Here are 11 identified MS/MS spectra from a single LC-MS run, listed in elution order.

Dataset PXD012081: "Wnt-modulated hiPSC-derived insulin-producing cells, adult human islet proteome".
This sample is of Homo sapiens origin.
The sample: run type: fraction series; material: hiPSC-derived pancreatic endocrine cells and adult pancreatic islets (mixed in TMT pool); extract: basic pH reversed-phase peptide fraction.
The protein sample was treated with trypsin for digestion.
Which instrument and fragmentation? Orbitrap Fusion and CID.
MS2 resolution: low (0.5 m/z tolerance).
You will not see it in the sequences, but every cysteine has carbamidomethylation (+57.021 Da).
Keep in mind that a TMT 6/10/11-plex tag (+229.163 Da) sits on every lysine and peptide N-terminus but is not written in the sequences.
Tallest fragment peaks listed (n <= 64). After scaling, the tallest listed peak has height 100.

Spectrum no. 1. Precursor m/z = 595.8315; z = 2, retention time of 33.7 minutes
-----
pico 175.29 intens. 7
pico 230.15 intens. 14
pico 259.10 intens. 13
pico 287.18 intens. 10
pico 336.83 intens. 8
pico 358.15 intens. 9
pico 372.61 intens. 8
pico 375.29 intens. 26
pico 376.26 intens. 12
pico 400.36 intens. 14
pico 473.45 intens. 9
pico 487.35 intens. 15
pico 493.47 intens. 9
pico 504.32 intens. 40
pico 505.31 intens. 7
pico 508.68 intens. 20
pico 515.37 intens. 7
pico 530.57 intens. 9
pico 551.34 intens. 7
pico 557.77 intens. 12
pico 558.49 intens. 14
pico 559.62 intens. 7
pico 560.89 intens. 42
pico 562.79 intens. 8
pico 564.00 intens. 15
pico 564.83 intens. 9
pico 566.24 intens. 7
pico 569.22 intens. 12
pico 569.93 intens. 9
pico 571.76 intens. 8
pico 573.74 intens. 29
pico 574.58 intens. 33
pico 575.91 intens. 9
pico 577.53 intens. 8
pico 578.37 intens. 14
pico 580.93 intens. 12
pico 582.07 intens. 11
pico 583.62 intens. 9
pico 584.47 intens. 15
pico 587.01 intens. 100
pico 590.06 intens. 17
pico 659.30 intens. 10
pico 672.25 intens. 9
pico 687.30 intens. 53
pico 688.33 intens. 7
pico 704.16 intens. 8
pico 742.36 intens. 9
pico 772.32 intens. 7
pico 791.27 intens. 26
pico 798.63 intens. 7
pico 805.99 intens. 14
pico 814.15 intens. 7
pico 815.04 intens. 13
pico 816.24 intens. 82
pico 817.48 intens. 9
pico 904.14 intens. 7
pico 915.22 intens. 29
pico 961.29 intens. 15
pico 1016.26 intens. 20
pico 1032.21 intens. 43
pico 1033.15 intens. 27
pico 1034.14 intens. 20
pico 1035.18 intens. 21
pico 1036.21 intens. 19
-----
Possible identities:
- GLSAEEVTR | 0.99
PTMs: only the fixed ones; Elemental formula: C47[13C]4H88N13[15N]O18; Measured neutral mass: 1189.648 Da
What each peak is: 175.29 y(1), 259.10 a(1) or y(2)-17, 287.18 b(1), 358.15 y(3)-17, 375.29 y(3), 400.36 b(2), 487.35 b(3), 504.32 y(4), 505.31 y(4) iso1, 558.49 b(4), 559.62 b(4) iso1, 587.01 p-18(2+), 687.30 b(5), 688.33 b(5) iso1, 704.16 y(6), 791.27 y(7), 816.24 b(6)

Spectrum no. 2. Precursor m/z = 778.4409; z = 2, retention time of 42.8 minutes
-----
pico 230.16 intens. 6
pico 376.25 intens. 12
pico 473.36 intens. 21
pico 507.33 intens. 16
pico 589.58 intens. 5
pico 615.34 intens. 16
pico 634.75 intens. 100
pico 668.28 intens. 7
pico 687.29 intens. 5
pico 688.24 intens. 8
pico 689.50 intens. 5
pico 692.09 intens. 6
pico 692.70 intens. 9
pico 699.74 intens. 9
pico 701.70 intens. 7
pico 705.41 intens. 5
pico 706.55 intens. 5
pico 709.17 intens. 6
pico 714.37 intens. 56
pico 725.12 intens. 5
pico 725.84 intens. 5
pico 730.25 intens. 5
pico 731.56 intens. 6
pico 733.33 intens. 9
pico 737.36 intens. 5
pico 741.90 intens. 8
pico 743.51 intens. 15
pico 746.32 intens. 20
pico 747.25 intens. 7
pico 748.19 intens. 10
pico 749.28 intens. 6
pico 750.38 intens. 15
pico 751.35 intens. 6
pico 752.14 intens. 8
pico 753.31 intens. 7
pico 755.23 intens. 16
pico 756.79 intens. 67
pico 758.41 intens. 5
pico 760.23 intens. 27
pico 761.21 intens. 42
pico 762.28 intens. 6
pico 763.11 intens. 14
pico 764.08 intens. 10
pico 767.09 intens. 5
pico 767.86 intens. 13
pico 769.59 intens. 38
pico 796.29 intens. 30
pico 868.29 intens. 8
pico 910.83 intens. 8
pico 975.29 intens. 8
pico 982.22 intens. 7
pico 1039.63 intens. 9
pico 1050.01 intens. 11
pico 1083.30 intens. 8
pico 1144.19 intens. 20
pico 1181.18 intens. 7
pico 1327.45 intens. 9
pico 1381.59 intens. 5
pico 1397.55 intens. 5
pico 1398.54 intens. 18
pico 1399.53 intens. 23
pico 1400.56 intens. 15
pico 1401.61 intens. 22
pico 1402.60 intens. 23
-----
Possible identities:
- TSYSSINTPK | 0.90
PTMs: only the fixed ones; Elemental formula: C63[13C]8H116N14[15N]2O22; Measured neutral mass: 1554.867 Da
What each peak is: 376.25 y(1), 473.36 y(2), 668.28 b(4), 688.24 y(4), 737.36 b(5)-18, 755.23 b(5), 769.59 p-18(2+), 868.29 b(6)

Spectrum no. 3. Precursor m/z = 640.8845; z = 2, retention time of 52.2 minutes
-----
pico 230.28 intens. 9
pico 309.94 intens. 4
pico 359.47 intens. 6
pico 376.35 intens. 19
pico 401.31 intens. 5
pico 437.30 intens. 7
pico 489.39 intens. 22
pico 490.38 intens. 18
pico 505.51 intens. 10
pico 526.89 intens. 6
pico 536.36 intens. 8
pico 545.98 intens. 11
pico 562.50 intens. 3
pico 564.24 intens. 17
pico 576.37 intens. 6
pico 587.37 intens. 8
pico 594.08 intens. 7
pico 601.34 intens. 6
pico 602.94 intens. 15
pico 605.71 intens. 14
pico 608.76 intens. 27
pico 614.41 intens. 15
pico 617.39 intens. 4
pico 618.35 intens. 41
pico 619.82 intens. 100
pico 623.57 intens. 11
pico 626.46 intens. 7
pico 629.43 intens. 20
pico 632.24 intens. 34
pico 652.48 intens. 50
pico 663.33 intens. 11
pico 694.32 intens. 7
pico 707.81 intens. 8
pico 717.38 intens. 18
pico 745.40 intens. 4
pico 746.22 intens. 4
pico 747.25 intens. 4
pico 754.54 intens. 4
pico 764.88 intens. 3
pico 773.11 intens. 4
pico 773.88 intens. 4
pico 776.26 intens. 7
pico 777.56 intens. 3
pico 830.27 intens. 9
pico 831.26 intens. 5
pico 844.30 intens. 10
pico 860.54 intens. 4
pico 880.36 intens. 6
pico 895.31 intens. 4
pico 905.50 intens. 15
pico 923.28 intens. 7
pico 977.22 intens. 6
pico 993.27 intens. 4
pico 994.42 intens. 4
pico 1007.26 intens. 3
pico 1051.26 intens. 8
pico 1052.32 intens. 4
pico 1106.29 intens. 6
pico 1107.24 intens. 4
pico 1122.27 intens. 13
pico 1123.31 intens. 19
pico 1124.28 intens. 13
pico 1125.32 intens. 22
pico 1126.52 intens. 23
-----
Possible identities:
- GNYVLEK | 0.99
PTMs: only the fixed ones; Elemental formula: C53[13C]8H99N11[15N]2O16; Measured neutral mass: 1279.754 Da
What each peak is: 376.35 y(1), 401.31 b(2), 536.36 a(3), 564.24 b(3), 601.34 y(3)-17, 618.35 y(3), 632.24 p-18(2+), 663.33 b(4), 717.38 y(4), 905.50 b(6)

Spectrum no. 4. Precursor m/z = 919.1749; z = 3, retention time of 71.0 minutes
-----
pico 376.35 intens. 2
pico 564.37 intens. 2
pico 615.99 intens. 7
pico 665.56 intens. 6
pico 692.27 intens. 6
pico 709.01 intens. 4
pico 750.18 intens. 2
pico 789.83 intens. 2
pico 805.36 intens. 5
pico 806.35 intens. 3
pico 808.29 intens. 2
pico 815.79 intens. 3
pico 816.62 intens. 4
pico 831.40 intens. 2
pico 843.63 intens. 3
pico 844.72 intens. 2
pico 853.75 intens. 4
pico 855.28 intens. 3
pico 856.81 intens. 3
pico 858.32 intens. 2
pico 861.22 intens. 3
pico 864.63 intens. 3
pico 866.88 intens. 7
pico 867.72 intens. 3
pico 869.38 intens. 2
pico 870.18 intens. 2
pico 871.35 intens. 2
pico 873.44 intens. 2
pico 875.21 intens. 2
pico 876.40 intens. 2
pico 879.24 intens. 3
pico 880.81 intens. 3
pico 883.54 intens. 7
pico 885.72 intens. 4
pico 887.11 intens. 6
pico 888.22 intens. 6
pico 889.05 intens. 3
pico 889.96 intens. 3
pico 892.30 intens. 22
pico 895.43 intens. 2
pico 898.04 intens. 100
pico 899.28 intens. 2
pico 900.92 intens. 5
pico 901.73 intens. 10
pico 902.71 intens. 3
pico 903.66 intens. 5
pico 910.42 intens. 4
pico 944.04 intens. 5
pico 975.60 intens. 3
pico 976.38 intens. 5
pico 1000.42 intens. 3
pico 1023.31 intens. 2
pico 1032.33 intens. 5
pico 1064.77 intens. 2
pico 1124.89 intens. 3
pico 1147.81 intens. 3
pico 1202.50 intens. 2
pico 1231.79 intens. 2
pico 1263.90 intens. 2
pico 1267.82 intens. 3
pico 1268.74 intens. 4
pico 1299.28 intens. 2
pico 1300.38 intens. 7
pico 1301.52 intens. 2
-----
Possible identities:
- SAELNKEVSTNTAM(ox)IQTSK | 0.99
PTMs: oxidation on M14; Elemental formula: C108[13C]12H206N27[15N]3O40S; Measured neutral mass: 2754.503 Da
What each peak is: 376.35 y(1), 564.37 y(3), 692.27 y(4), 709.01 b(9)(2+), 805.36 y(5), 806.35 y(5) iso1, 816.62 b(11)(2+)

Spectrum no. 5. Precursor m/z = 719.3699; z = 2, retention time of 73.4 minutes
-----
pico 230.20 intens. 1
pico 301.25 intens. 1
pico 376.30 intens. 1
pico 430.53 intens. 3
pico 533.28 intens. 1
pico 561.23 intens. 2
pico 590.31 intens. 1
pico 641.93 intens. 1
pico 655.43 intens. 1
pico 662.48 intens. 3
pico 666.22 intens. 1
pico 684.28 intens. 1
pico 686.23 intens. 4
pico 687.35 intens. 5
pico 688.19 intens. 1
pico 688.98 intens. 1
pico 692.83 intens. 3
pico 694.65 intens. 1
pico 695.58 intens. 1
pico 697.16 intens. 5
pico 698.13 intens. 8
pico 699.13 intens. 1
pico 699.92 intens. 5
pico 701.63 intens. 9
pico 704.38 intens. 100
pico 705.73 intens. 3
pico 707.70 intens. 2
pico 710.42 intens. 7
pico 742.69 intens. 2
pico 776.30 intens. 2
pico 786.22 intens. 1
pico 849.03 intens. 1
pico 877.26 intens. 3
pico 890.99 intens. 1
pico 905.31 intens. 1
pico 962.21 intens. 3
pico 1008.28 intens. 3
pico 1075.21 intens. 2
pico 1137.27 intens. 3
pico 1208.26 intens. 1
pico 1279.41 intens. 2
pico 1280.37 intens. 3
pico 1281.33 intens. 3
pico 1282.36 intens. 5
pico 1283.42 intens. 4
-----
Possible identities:
- AEMTWGGLSTR | 0.90
PTMs: only the fixed ones; Elemental formula: C59[13C]4H101N16[15N]O19S; Measured neutral mass: 1436.725 Da
What each peak is: 710.42 p-18(2+), 776.30 y(7), 962.21 b(7), 1008.28 y(9), 1137.27 y(10)

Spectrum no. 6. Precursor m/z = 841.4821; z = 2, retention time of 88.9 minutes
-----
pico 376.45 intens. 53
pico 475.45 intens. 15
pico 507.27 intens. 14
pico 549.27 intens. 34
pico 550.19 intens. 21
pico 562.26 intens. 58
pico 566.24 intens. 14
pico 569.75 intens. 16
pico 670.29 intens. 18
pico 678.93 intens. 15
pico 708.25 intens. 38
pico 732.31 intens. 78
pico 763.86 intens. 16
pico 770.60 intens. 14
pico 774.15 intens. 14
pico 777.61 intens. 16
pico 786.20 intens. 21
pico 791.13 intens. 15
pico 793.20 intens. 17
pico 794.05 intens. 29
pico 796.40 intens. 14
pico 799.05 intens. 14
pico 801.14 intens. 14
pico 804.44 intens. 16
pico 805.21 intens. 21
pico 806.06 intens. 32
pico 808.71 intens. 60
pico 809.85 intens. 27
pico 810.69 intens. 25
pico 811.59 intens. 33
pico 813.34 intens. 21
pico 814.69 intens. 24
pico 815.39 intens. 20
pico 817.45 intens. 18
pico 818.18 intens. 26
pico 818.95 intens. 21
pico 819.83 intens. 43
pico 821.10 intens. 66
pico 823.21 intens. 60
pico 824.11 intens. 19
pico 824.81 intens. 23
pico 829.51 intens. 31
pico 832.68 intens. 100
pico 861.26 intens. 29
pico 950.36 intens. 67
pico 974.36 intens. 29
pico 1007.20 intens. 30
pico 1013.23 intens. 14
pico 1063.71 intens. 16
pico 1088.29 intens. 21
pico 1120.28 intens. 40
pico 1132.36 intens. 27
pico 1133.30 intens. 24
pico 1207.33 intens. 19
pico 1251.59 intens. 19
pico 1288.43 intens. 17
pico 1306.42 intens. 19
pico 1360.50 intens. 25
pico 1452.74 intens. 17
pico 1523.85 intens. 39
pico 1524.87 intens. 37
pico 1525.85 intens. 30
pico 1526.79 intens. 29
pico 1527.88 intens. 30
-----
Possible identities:
- SNYNLEGISVK | 0.99
PTMs: only the fixed ones; Elemental formula: C69[13C]8H126N16[15N]2O23; Measured neutral mass: 1680.950 Da
What each peak is: 562.26 y(3), 566.24 a(3), 708.25 b(4), 732.31 y(5), 821.10 b(5), 832.68 p-18(2+), 861.26 y(6), 950.36 b(6), 974.36 y(7), 1007.20 b(7), 1088.29 y(8), 1120.28 b(8), 1207.33 b(9), 1251.59 y(9), 1288.43 b(10)-18, 1306.42 b(10)

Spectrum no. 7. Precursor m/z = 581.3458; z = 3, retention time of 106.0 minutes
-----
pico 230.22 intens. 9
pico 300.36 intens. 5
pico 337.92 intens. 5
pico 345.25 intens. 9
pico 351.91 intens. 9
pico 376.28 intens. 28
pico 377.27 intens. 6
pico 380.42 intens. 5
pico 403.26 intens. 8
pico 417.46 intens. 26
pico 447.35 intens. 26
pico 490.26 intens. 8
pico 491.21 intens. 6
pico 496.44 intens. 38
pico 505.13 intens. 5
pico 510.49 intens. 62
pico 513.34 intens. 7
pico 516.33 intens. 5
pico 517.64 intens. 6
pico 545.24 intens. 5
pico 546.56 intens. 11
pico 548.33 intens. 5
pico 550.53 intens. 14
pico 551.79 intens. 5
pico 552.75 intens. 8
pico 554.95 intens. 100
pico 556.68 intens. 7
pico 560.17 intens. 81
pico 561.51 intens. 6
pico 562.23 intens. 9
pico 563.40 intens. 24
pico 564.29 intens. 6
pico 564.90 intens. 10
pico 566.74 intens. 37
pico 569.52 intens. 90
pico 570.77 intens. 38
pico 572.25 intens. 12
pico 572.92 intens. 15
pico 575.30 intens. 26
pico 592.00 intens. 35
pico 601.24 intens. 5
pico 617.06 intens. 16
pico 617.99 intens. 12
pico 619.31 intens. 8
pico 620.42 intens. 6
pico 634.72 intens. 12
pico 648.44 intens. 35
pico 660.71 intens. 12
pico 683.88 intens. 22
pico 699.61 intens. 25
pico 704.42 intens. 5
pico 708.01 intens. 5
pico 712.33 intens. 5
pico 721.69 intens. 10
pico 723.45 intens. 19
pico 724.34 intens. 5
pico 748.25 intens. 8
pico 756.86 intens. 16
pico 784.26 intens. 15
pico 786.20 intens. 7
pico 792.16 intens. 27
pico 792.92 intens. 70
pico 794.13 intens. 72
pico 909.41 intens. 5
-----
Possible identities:
- DKMWYLAK | 0.99
PTMs: only the fixed ones; Elemental formula: C74[13C]12H135N14[15N]3O18S; Measured neutral mass: 1741.016 Da
What each peak is: 345.25 b(1), 351.91 b(2)(2+), 376.28 y(1), 377.27 y(1) iso1, 417.46 b(3)(2+), 447.35 y(2), 510.49 b(4)(2+), 560.17 y(3), 592.00 b(5)(2+), 648.44 b(6)(2+), 683.88 b(7)(2+), 699.61 y(7)(2+), 723.45 y(4), 724.34 y(4) iso1, 909.41 y(5)

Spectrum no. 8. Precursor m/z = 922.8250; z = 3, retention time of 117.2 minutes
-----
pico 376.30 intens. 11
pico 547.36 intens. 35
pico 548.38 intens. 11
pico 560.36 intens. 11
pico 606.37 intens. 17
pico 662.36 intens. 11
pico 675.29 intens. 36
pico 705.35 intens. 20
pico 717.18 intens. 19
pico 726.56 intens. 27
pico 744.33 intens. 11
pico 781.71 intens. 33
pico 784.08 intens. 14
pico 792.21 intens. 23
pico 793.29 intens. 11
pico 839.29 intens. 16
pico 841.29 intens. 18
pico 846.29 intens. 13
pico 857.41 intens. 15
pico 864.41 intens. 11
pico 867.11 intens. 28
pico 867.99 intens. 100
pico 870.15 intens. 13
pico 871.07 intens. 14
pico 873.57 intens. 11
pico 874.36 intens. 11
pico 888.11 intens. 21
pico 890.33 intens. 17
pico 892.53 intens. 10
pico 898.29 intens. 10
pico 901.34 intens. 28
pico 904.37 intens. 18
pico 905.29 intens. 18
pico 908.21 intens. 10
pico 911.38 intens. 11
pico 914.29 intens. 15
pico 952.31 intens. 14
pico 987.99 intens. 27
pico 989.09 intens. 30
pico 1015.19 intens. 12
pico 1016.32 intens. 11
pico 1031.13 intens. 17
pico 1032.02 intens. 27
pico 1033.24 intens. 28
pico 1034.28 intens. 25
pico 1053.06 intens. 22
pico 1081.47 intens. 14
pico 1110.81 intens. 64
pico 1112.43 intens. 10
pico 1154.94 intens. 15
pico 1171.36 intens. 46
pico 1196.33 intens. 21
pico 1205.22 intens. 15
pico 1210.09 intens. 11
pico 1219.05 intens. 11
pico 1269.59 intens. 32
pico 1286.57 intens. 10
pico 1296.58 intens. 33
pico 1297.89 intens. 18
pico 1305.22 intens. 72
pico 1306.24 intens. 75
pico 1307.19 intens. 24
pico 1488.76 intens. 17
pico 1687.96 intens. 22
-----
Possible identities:
- TQFVSPWKEGDELEDNGK | 0.99
PTMs: only the fixed ones; Elemental formula: C115[13C]12H195N26[15N]3O39; Measured neutral mass: 2765.453 Da
What each peak is: 376.30 y(1), 547.36 y(3), 548.38 y(3) iso1, 606.37 b(3), 662.36 y(4), 705.35 b(4), 781.71 b(9)(2+), 792.21 b(5), 793.29 b(5) iso1, 846.29 y(11)(2+), 904.37 y(6), 987.99 y(13)(2+), 1032.02 y(14)(2+), 1033.24 y(7), 1053.06 b(14)(2+), 1081.47 y(15)(2+), 1110.81 b(15)(2+), 1154.94 y(16)(2+), 1196.33 b(17)(2+), 1219.05 y(17)(2+)

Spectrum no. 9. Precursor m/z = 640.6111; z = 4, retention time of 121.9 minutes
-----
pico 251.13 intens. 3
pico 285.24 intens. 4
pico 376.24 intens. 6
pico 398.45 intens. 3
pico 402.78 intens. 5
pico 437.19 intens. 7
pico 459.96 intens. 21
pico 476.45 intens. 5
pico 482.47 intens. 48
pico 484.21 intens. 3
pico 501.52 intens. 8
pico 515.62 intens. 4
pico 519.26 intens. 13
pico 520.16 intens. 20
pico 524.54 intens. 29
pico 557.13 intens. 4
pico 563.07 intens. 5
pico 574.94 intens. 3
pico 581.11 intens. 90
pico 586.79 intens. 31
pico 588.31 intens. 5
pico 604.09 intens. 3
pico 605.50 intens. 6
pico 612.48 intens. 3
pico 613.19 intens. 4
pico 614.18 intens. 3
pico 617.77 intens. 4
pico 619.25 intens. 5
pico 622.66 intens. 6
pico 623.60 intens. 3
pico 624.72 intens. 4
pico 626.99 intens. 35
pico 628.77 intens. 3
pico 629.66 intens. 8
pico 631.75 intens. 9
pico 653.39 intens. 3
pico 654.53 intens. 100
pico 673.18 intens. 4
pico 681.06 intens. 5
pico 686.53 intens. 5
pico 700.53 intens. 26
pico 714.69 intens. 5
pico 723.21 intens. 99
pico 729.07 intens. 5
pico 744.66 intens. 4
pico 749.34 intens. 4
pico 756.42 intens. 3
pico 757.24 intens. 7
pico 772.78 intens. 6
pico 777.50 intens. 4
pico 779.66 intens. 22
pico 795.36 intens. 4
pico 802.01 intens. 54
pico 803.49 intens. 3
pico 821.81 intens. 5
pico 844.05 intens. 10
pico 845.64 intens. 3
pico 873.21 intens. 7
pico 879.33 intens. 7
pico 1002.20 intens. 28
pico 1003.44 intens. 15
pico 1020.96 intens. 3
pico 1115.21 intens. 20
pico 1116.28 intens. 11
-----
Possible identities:
- GMTPGEAEIHFLENAKK | 0.99
PTMs: only the fixed ones; Elemental formula: C106[13C]12H190N25[15N]3O32S; Measured neutral mass: 2558.415 Da
What each peak is: 376.24 y(1), 459.96 y(4)(2+), 482.47 y(8)(3+), 501.52 b(8)(2+), 519.26 b(3), 520.16 y(9)(3+), 524.54 y(5)(2+), 586.79 y(11)(3+), 626.99 b(10)(2+), 654.53 y(7)(2+), 673.18 b(5), 700.53 b(11)(2+), 723.21 y(8)(2+), 779.66 y(9)(2+), 802.01 b(6), 844.05 y(10)(2+), 873.21 b(7), 879.33 y(11)(2+), 1002.20 b(8), 1020.96 y(14)(2+), 1115.21 b(9), 1116.28 b(9) iso1

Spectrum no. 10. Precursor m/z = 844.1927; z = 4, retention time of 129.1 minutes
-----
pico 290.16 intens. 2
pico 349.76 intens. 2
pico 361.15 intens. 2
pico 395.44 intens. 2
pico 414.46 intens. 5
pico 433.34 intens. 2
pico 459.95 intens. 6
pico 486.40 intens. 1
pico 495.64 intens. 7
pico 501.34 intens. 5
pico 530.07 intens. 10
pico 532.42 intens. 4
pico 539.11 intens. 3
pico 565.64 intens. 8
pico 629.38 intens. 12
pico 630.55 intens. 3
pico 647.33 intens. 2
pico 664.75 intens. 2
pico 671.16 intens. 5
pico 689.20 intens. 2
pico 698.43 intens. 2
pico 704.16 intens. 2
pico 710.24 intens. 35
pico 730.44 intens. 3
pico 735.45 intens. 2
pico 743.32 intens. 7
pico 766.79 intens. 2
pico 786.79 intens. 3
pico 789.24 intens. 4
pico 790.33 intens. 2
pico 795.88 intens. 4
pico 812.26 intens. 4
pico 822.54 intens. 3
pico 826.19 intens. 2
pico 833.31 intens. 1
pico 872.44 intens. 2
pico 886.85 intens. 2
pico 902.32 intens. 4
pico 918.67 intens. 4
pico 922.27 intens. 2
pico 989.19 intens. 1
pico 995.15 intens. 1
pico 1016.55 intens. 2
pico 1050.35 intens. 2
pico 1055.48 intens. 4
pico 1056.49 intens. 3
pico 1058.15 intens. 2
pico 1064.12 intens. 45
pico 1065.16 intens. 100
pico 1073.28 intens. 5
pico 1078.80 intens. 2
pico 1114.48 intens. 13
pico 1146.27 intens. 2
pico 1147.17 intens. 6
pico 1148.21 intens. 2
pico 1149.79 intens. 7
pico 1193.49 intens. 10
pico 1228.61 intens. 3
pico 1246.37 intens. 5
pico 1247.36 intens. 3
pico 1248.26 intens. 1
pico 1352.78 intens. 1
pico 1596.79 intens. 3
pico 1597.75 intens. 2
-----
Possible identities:
- GTLQCEASAVPSAEFQWYKDDKR | 0.99
PTMs: only the fixed ones; Elemental formula: C141[13C]12H236N35[15N]3O45S; Measured neutral mass: 3372.742 Da
What each peak is: 501.34 b(3), 530.07 b(8)-18(2+), 532.42 y(2), 629.38 b(4), 630.55 b(4) iso1, 710.24 y(13)(3+), 789.24 b(5), 790.33 b(5) iso1, 795.88 y(16)(3+), 872.44 y(9)(2+), 1064.12 y(13)(2+), 1114.48 y(14)(2+), 1149.79 y(15)(2+), 1193.49 y(16)(2+), 1596.79 y(8), 1597.75 y(8) iso1

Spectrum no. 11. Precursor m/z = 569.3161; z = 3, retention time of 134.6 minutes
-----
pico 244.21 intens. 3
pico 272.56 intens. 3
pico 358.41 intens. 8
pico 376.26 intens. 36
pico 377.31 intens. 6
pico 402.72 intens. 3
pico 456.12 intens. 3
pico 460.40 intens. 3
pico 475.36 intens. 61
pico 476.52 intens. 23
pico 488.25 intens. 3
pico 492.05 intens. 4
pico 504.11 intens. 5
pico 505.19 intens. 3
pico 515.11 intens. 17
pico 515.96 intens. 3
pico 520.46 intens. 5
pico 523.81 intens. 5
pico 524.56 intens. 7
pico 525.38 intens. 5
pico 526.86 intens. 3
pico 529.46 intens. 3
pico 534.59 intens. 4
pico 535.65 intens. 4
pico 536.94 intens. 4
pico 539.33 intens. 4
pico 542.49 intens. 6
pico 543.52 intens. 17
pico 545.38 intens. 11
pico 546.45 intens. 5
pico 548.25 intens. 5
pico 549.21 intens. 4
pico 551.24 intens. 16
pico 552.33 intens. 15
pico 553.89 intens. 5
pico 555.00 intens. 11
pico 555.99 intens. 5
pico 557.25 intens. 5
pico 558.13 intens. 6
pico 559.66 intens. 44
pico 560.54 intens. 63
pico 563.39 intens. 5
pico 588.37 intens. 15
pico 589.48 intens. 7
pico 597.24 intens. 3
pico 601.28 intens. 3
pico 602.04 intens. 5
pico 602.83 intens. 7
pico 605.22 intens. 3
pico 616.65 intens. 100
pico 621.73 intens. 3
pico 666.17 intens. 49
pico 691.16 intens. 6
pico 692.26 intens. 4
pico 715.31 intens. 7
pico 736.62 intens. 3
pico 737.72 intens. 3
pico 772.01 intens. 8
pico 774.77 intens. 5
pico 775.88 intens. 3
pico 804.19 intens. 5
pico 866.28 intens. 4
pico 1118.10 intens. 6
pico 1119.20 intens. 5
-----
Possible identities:
- CDWIDQAIVK | 0.99
PTMs: only the fixed ones; Elemental formula: C71[13C]8H126N16[15N]2O21S; Measured neutral mass: 1704.926 Da
What each peak is: 358.41 y(1)-18, 376.26 y(1), 377.31 y(1) iso1, 475.36 y(2), 476.52 y(2) iso1, 515.11 b(6)-18(2+), 551.24 b(7)-18(2+) or b(7)-17(2+), 559.66 b(7)(2+), 588.37 y(3), 589.48 y(3) iso1, 601.28 y(8)(2+), 616.65 b(8)(2+), 666.17 b(9)(2+), 691.16 b(3), 804.19 b(4)